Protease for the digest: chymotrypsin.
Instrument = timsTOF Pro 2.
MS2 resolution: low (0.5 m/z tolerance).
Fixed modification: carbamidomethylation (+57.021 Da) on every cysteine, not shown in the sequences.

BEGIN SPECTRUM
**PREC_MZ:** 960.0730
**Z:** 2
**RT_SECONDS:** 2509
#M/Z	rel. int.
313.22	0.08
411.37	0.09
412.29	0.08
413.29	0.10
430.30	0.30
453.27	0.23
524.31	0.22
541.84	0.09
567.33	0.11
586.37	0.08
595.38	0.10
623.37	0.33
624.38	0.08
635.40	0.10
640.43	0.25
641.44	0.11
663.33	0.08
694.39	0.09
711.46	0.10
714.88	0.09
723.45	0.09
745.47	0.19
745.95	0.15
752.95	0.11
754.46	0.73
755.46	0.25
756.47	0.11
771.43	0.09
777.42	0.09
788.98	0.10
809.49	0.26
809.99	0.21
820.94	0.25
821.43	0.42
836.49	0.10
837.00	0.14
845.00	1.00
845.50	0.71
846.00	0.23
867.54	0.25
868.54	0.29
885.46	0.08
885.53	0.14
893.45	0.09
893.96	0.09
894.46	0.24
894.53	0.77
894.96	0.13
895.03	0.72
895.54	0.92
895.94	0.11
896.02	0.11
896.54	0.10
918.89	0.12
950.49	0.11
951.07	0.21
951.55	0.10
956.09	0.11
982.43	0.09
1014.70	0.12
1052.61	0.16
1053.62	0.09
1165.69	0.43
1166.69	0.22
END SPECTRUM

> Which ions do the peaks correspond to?
430.30 (y4+) | 754.46 (y7+ +PNI) | 867.54 (y8+ +L) | 640.43 (b6+) | 711.46 (b7+ +A) | 1052.61 (b11+) | 1165.69 (b12+ +L) | 845.00 (b17++) | 413.29 (y4-NH3+) | 623.37 (b6-NH3+) | 694.39 (b7-NH3+) | 821.43 (b8-H2O+) | 894.53 (b18++ or y18-H2O++) | 951.07 (precursor-H2O++) | 624.38 (b6-NH3+ isotope) | 641.44 (b6+ isotope) | 755.46 (y7+ isotope) | 1053.62 (b11+ isotope) | 1166.69 (b12+ isotope)

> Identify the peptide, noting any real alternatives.
LGRVTIAQGGVLPNIQAVL
Assignment confidence: almost certain

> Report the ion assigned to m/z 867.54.
What appears at m/z 867.54 is y8+, namely the last 8 residues (LPNIQAVL), charge 1+.

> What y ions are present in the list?
y4, y7 and y8.

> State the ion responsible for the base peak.
The peak at m/z 845.00 belongs to b17++, i.e. the first 17 residues (LGRVTIAQGGVLPNIQA), charge 2+.